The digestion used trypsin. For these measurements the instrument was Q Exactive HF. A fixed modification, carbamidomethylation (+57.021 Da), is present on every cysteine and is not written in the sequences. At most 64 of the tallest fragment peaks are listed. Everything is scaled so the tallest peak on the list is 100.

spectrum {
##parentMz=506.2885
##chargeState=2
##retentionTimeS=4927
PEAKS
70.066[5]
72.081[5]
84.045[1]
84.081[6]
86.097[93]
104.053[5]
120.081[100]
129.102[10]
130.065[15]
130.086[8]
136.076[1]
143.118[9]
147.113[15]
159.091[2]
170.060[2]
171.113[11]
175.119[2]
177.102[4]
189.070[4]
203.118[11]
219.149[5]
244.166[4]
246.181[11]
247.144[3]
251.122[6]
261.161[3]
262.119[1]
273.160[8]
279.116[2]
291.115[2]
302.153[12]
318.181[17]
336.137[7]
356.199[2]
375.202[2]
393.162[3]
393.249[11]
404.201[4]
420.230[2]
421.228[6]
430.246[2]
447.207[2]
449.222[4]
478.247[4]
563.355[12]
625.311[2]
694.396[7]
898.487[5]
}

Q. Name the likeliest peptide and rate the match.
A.
1. LGFMGLFVK (confident, 99%)

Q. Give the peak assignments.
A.
| m/z | ion |
|---|---|
| 72.08 | V immonium |
| 84.08 | K-NH3 immonium |
| 86.10 | L/I immonium |
| 104.05 | M immonium |
| 120.08 | F immonium |
| 129.10 | y1-H2O |
| 130.09 | y1-NH3 |
| 143.12 | a2 |
| 147.11 | y1 |
| 171.11 | b2 |
| 189.07 | internal MG |
| 219.15 | internal FV-CO |
| 246.18 | y2 |
| 247.14 | internal FV |
| 251.12 | internal FM-CO |
| 261.16 | internal LF |
| 279.12 | internal FM |
| 302.15 | internal MGL |
| 318.18 | b3 |
| 336.14 | internal GFM |
| 393.16 | internal GFMG |
| 393.25 | y3 |
| 421.23 | a4 |
| 449.22 | b4 |
| 563.36 | y5 |
| 694.40 | y6 |
| 898.49 | y8 |

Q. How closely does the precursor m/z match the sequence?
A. The calculated m/z is 506.2884, so the error is +0.1 ppm.

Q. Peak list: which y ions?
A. y1, y2, y3, y5, y6 and y8.